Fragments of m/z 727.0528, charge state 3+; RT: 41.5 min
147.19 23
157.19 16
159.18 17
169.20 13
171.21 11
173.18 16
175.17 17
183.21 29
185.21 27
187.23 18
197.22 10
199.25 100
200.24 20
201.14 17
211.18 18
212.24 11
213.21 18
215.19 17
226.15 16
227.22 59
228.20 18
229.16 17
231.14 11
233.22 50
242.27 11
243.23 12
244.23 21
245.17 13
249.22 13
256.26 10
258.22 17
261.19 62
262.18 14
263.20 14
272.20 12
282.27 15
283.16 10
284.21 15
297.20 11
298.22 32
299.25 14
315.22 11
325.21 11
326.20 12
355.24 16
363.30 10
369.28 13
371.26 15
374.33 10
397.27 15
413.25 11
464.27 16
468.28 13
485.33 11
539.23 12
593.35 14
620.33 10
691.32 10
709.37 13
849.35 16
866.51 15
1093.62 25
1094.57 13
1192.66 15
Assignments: y_1 = 147.19; y_2 = 261.19; y_3 = 374.33; b_2 = 227.22; b_3 = 298.22; b_4 = 369.28; y_2-NH3 = 244.23; a_2 = 199.25
Possible identities:
#1 ILAADPLAAGDHGLITEM(ox)LNK [85%]
#2 something else [15%]
PTMs: oxidation on M18; Chemical formula: C95H159N25O31S; Mass error: +0.5 ppm; Cleavages seen: 6 of 20; Source protein: Ragulator complex protein LAMTOR1 (725789, A0A7M7FYP8); Position in protein: 124-144; Species: Apis mellifera; Neutral mass: 2178.137 Da; Residues the ladder does not order: D5-M18

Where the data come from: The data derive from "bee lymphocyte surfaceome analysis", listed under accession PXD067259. The sample derives from Apis mellifera. The peptides come from proteins digested with trypsin. Run on Orbitrap Exploris 240, fragmented with HCD. Fragment tolerance: 0.5 m/z.